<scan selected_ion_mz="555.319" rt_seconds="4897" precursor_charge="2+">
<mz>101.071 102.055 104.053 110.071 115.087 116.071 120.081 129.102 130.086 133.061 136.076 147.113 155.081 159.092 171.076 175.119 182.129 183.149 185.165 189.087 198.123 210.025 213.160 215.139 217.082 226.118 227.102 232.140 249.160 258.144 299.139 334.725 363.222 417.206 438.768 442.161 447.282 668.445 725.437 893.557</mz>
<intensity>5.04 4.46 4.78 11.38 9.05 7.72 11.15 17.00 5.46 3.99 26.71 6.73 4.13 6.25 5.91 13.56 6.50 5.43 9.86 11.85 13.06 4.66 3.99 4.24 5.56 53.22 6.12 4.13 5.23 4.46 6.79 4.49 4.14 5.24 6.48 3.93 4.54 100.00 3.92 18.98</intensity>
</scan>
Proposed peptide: SEPQPIIIGR - fairly high, 90%
Molecular formula: C49H84N14O15; Share of listed intensity explained: 41%; Backbone bonds with an ion: 4 of 9; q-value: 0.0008; From protein: Roundabout homolog 2 (ROBO2, Q9HCK4)
Fragment assignments:
- 101.071: imm(Q)
- 102.055: imm(E)
- 175.119: y1
- 189.087: a2
- 217.082: b2
- 232.140: y2
- 334.725: y6++
- 438.768: y8-NH3++
- 447.282: y8++
- 668.445: y6
- 893.557: y8

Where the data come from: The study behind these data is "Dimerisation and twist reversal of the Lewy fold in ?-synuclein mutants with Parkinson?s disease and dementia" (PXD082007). The origin of the sample is Homo sapiens. Recorded for this sample: material: brain; extract: sarkosyl-insoluble fraction; clinical group: Parkinson's disease; method: label-free LC-MS/MS, Q Exactive Plus. Digest: trypsin. Method used for fragmentation: HCD.